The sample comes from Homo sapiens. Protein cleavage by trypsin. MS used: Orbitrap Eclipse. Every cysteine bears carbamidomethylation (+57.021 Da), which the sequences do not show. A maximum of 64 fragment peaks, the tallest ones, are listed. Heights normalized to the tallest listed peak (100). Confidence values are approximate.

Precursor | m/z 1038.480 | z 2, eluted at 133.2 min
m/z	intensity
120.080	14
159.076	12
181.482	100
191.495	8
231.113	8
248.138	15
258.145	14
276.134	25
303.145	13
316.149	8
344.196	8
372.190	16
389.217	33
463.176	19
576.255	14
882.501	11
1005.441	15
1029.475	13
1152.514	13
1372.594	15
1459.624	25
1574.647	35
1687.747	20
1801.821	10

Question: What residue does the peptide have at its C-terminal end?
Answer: It is phenylalanine (F).

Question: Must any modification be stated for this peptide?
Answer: None to report.

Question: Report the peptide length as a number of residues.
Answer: The peptide is 17 residues long.

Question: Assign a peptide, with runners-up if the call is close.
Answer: QFLLDSGYFSDNILCHF (very high)

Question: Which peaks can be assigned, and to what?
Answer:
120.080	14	F immonium
159.076	12	none
181.482	100	none
191.495	8	none
231.113	8	none
248.138	15	a2
258.145	14	none
276.134	25	b2
303.145	13	y2
316.149	8	int LDS
344.196	8	none
372.190	16	b3-NH3
389.217	33	b3
463.176	19	y3
576.255	14	y4
882.501	11	none
1005.441	15	y8
1029.475	13	p-H2O++
1152.514	13	y9
1372.594	15	y11
1459.624	25	y12
1574.647	35	y13
1687.747	20	y14
1801.821	10	none